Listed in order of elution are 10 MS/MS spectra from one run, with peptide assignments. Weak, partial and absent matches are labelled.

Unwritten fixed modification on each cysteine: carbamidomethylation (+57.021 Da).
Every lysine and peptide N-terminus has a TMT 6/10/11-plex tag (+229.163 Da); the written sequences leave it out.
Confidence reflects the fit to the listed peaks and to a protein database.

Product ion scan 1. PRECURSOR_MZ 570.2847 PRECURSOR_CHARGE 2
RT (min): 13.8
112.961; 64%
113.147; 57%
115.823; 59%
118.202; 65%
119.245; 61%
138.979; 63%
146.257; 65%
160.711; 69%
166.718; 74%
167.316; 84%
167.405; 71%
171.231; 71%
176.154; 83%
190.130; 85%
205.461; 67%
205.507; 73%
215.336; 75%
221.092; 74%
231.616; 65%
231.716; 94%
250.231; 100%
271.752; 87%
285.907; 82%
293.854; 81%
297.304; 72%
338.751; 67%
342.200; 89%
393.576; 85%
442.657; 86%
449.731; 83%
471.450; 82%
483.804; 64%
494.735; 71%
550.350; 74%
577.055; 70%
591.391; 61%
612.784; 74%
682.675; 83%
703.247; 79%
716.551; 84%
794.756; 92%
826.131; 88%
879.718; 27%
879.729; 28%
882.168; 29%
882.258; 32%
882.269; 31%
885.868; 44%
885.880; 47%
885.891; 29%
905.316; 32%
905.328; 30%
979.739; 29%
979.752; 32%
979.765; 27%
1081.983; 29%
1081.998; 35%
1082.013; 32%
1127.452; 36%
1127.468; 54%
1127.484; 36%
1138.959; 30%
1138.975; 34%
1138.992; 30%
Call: unassigned

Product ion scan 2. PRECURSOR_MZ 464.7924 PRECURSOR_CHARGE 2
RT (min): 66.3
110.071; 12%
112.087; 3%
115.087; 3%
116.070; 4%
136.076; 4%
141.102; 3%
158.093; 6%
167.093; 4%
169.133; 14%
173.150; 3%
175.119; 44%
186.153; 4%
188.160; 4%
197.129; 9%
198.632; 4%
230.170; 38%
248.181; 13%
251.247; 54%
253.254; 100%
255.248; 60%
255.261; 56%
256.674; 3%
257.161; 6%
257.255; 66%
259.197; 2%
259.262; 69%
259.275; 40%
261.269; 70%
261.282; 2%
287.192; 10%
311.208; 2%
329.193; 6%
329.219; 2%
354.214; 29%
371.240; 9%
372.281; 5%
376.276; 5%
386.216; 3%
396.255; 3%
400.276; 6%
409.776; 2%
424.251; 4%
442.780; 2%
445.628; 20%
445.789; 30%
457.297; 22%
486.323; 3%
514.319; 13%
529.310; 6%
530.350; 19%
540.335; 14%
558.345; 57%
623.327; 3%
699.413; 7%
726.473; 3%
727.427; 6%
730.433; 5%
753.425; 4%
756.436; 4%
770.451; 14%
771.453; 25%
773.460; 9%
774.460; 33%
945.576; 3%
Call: GLGTPVR
Certainty: 0.35
Runners-up: -
Interpreted peaks: 175.12: y1; 371.24: y3; 529.31: y5; 287.19: b1; 400.28: b2; 457.30: b3; 558.35: b4; 158.09: y1-NH3; 257.16: y2-NH3; 354.21: y3-NH3; 540.34: b4-H2O; 259.20: a1; 372.28: a2; 530.35: a4; 112.09: immonium R-NH3; 230.17: whole tag

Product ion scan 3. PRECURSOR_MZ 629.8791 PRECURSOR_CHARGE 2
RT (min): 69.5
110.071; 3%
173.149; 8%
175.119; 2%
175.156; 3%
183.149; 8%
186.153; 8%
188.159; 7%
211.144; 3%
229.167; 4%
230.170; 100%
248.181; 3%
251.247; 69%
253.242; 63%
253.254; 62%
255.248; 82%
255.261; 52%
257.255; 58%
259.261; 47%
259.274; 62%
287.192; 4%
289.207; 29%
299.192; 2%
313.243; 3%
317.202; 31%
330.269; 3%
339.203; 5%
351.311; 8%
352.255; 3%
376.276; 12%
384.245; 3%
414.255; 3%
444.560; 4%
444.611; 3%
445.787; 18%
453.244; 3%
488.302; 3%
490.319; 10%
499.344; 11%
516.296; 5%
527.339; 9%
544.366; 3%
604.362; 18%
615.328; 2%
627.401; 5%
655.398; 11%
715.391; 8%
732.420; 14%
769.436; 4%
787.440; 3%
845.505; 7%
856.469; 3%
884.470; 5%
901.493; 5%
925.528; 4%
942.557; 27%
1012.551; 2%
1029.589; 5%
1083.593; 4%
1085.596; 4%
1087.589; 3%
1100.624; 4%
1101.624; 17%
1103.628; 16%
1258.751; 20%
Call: SPLQNNK
Certainty: 0.90
Runners-up: -
Modifications: only the fixed ones
Monoisotopic mass: 1257.7447 Da
Interpreted peaks: 376.28: y1; 490.32: y2; 604.36: y3; 732.42: y4; 845.51: y5; 942.56: y6; 317.20: b1; 414.26: b2; 527.34: b3; 655.40: b4; 769.44: b5; 715.39: y4-NH3; 925.53: y6-NH3; 289.21: a1; 499.34: a3; 627.40: a4; 1258.75: p; 230.17: whole tag

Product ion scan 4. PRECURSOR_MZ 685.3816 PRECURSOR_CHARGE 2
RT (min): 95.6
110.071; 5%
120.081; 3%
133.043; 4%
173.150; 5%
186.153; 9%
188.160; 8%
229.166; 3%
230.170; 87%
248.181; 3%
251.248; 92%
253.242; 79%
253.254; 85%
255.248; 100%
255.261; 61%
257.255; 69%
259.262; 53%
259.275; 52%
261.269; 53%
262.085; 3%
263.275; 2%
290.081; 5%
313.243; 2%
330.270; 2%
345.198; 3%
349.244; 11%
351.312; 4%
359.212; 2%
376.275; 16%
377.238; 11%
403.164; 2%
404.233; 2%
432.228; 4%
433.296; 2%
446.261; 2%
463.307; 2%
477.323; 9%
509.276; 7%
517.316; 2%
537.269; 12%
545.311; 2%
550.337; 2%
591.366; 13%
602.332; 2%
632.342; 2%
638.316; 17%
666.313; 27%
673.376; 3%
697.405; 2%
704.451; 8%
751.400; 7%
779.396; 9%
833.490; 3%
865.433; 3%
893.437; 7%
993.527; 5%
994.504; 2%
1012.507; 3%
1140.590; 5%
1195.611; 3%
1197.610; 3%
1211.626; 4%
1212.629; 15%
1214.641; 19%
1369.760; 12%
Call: FCEINTK
Certainty: 0.90
Runners-up: -
Modifications: only the fixed ones
Monoisotopic mass: 1368.7477 Da
Interpreted peaks: 376.28: y1; 477.32: y2; 591.37: y3; 704.45: y4; 833.49: y5; 993.53: y6; 377.24: b1; 537.27: b2; 666.31: b3; 779.40: b4; 893.44: b5; 349.24: a1; 509.28: a2; 638.32: a3; 751.40: a4; 1369.76: p; 120.08: immonium F; 133.04: immonium C(cam); 230.17: whole tag

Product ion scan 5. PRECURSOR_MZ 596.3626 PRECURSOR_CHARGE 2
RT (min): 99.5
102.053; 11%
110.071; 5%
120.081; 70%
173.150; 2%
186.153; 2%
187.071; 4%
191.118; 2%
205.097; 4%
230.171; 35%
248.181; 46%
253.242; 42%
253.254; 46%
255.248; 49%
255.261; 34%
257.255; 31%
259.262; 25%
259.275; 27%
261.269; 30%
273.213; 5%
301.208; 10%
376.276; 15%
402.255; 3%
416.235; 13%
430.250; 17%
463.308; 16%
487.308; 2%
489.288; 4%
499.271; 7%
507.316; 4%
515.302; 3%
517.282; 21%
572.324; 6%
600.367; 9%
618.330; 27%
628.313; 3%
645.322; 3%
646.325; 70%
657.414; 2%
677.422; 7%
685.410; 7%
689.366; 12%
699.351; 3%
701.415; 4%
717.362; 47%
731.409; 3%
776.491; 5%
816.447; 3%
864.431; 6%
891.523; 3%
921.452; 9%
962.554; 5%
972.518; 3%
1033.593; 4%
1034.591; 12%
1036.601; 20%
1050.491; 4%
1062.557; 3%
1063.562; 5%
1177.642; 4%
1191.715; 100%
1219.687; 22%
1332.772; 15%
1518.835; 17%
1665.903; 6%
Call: ADVGLMK
Certainty: 0.80
Runners-up: -
Interpreted peaks: 376.28: y1; 507.32: y2; 677.42: y4; 776.49: y5; 891.52: y6; 301.21: b1; 416.24: b2; 515.30: b3; 572.32: b4; 685.41: b5; 816.45: b6; 273.21: a1; 487.31: a3; 657.41: a5; 1191.72: p; 230.17: whole tag

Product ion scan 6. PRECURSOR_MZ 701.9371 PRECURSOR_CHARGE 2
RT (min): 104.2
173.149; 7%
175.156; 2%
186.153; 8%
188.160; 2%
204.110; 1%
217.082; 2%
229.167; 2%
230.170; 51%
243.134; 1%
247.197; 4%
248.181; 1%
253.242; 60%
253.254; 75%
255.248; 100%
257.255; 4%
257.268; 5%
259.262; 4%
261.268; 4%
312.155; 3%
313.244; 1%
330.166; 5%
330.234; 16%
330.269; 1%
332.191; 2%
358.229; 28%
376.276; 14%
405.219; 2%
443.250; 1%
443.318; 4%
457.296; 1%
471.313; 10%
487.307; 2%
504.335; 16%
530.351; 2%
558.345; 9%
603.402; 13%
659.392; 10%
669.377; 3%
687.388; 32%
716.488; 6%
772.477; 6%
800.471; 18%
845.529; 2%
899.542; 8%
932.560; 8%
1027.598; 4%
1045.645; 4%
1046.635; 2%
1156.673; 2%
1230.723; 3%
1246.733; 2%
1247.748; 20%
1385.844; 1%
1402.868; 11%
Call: QLSEIVQK
Certainty: 0.98
Runners-up: -
Modifications: only the fixed ones
Monoisotopic mass: 1401.8597 Da
Interpreted peaks: 376.28: y1; 504.34: y2; 603.40: y3; 716.49: y4; 845.53: y5; 932.56: y6; 1045.65: y7; 358.23: b1; 471.31: b2; 558.35: b3; 687.39: b4; 800.47: b5; 899.54: b6; 1027.60: b7; 487.31: y2-NH3; 669.38: b4-H2O; 330.23: a1; 443.32: a2; 530.35: a3; 659.39: a4; 772.48: a5; 1402.87: p; 312.16: LSE-H2O internal; 330.17: LSE internal; 443.25: LSEI internal; 230.17: whole tag

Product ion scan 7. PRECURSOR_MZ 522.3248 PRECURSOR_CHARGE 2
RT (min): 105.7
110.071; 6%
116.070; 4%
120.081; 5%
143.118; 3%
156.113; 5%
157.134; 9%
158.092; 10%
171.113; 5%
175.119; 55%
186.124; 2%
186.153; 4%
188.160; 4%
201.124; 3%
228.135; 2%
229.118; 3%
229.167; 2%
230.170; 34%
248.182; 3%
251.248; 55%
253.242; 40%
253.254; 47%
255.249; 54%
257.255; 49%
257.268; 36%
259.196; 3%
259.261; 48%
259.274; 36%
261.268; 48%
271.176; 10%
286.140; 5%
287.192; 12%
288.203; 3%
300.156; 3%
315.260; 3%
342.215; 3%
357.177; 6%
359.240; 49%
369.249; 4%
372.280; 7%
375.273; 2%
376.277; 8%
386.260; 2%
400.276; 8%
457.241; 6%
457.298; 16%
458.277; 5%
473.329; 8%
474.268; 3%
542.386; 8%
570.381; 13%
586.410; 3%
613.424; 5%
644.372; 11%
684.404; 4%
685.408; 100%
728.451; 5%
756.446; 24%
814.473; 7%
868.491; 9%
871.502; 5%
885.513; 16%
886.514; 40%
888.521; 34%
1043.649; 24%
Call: GLGLDAIR
Certainty: 0.95
Runners-up: -
Modifications: only the fixed ones
Monoisotopic mass: 1042.6338 Da
Interpreted peaks: 175.12: y1; 288.20: y2; 359.24: y3; 474.27: y4; 644.37: y6; 287.19: b1; 400.28: b2; 457.30: b3; 570.38: b4; 685.41: b5; 756.45: b6; 158.09: y1-NH3; 271.18: y2-NH3; 342.22: y3-NH3; 457.24: y4-NH3; 259.20: a1; 372.28: a2; 542.39: a4; 728.45: a6; 286.14: GLD internal; 300.16: LDA internal; 357.18: GLDA internal; 230.17: whole tag

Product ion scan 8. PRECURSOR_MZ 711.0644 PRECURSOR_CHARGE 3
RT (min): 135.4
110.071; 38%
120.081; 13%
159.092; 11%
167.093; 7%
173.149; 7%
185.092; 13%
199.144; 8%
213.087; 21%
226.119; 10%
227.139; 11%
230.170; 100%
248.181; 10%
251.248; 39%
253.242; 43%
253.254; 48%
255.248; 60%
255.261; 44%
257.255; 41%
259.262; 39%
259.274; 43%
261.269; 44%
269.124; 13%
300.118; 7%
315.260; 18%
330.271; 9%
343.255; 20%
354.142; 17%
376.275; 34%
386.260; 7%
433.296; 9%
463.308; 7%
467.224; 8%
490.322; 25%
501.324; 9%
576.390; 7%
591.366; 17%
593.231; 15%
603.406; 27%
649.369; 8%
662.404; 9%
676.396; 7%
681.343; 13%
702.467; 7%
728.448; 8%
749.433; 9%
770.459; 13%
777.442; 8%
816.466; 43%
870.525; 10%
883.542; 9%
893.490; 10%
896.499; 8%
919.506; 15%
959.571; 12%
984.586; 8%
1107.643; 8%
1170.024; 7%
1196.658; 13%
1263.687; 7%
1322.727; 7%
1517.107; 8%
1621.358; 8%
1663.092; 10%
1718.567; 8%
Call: IGTVTDPVVNETWNK
Certainty: 0.85
Runners-up: -
Modifications: only the fixed ones
Monoisotopic mass: 2130.1727 Da
Interpreted peaks: 376.28: y1; 490.32: y2; 676.40: y3; 777.44: y4; 343.26: b1; 501.32: b3; 816.47: b6; 315.26: a1; 159.09: immonium W; 230.17: whole tag

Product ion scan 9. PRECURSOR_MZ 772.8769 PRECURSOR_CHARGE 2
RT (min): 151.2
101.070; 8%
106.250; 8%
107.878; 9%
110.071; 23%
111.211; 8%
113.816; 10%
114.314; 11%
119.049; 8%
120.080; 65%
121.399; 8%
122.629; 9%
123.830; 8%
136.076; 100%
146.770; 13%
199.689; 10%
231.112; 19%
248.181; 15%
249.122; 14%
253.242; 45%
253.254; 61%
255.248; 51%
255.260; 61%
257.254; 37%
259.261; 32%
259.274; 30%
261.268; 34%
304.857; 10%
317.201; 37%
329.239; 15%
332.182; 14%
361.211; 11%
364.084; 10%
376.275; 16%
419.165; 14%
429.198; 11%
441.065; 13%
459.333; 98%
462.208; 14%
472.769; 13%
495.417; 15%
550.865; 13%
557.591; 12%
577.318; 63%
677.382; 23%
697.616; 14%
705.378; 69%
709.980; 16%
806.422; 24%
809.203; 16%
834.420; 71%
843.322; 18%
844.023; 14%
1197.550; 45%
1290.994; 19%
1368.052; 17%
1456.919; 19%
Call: no confident match

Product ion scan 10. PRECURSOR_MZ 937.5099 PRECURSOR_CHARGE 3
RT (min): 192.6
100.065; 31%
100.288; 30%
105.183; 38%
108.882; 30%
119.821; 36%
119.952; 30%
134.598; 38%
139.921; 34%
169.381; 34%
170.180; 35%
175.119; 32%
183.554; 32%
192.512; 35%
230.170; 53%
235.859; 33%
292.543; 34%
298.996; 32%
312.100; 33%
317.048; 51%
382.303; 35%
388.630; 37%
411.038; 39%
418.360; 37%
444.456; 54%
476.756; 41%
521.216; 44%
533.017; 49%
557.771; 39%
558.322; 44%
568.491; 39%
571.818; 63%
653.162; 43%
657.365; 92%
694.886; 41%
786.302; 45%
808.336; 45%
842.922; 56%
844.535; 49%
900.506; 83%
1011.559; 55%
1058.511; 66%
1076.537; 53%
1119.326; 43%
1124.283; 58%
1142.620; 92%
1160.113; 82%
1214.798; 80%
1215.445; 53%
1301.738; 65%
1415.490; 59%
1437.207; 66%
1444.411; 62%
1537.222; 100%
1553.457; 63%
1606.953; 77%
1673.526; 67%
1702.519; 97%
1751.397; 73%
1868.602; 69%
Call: RGDITGALEAIEILAGQTDGTNPLR
Certainty: 0.70
Runners-up: -
Interpreted peaks: 175.12: y1; 657.37: y6; 1058.51: y10; 558.32: b3; 900.51: b7; 1142.62: b9; 571.82: b9²⁺; 1011.56: b18-NH3²⁺; 230.17: whole tag

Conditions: The sample under study is from Mytilus galloprovincialis. Conditions of this sample: material: oocytes; multiplexed conditions: seawater control, DMSO 1.5 M, ethylene glycol 1.5 M, each cryoprotectant with flash freezing or monitored slow freezing; fraction: 5. The protease used was trypsin. Instrument of acquisition: LTQ Orbitrap Elite.